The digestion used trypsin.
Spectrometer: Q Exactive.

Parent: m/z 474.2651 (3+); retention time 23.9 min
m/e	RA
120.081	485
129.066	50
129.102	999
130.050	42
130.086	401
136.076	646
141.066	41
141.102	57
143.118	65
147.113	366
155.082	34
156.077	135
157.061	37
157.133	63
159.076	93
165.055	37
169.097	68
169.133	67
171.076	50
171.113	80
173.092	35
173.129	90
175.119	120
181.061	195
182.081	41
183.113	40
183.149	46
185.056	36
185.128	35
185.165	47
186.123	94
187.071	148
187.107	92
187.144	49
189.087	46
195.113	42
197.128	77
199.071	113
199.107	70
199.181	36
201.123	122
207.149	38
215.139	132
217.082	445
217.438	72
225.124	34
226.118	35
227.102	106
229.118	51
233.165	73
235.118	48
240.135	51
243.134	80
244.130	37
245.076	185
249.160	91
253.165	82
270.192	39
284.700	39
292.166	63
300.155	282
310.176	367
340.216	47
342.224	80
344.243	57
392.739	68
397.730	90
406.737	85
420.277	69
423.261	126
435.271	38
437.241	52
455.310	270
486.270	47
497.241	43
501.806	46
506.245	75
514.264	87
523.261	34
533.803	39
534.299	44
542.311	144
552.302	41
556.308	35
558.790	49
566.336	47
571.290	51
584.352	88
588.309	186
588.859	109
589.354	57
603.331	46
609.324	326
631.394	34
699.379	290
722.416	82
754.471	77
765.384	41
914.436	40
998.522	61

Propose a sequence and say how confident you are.
DELRGKLGELYK
Posterior probability: 99%

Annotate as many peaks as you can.
  147.11 y1+
  310.18 y2+
  423.26 y3+
  552.30 y4+
  609.32 y5+
  722.42 y6+
  588.86 y10++
  245.08 b2+
  514.26 b4+
  571.29 b5+
  699.38 b6+
  406.74 b7++
  998.52 b9+
  556.31 b10++
  129.10 y1-H2O+
  130.09 y1-NH3+
  292.17 y2-H2O+
  534.30 y4-H2O+
  497.24 b4-NH3+
  397.73 b7-H2O++
  217.08 a2+
  486.27 a4+
  300.16 int(LGE)
  342.22 int(RGK)
  455.31 int(LRGK)
  136.08 immonium Y